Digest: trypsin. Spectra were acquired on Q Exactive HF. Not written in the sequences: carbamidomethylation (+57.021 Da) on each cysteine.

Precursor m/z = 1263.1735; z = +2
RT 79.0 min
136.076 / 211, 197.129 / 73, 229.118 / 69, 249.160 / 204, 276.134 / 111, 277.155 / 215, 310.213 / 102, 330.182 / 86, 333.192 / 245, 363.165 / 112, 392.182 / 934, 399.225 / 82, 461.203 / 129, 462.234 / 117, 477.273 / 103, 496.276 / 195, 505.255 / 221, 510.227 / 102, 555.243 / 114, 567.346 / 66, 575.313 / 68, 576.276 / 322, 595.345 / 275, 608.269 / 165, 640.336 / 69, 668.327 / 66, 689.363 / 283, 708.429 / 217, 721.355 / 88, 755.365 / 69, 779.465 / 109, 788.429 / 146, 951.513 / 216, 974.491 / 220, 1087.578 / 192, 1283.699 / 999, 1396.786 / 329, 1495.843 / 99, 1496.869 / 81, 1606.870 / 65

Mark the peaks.
y2+ 333.192, y5+ 576.276, y6+ 689.363, y7+ 788.429, y9+ 974.491, y10+ 1087.578, y12+ 1283.699, y13+ 1396.786, y14+ 1495.843, b2+ 277.155, b3+ 392.182, b5+ 668.327, b6+ 755.365, y15-NH3+ 1606.870, a2+ 249.160, a5+ 640.336, internal PV 197.129, internal DL 229.118, internal FQ 276.134, internal VIP 310.213, internal SFQ 363.165, internal VLGE 399.225, internal SFQV 462.234, internal PVLGE 496.276, internal YDLY 555.243, internal PVLGEV 595.345, immonium Y 136.076

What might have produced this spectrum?
1. LYDLYSFQVIPVLGEVIAGDWK (prob. 98%)

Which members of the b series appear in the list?
b2, b3, b5 and b6.

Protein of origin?
2-methoxy-6-polyprenyl-1,4-benzoquinol methylase, mitochondrial (COQ5, Q5HYK3), residues 258 to 279.

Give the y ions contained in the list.
y2, y5, y6, y7, y9, y10, y12, y13 and y14.

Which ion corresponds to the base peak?
That peak, m/z 1283.699, is y12+: the last 12 residues (PVLGEVIAGDWK), charge 1+.